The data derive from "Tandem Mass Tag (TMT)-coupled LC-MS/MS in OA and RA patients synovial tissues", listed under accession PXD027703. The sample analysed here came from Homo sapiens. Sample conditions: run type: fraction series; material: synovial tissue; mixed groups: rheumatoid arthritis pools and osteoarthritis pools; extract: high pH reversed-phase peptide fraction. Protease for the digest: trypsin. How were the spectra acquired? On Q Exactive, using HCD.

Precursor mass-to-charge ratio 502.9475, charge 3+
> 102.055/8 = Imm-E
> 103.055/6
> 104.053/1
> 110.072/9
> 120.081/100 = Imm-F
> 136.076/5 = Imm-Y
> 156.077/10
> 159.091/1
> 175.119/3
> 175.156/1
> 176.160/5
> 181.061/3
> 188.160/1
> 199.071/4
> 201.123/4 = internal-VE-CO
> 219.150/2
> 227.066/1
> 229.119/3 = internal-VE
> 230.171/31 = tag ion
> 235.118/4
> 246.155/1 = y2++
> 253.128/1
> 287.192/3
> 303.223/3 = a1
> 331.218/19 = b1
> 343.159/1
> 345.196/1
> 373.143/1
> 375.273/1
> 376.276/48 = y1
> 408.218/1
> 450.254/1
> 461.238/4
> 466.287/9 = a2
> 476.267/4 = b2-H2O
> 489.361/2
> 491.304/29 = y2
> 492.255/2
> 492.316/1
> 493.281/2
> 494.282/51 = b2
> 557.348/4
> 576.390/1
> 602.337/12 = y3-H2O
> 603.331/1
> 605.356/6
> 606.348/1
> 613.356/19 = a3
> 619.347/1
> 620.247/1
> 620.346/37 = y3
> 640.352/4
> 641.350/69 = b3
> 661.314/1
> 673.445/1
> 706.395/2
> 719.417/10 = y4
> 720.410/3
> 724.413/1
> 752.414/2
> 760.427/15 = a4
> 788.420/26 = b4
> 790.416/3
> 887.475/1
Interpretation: [+229.1629]-TYFFVEDK[+229.1629]
Confidence: near certain
Calculated monoisotopic mass: 1505.8172 Da
Matched intensity: 82%
Protein match: Stromelysin-1 (MMP3, P08254)
Position in protein: 400-407
Neutral mass: 1505.821 Da
Stretches of unproven order: none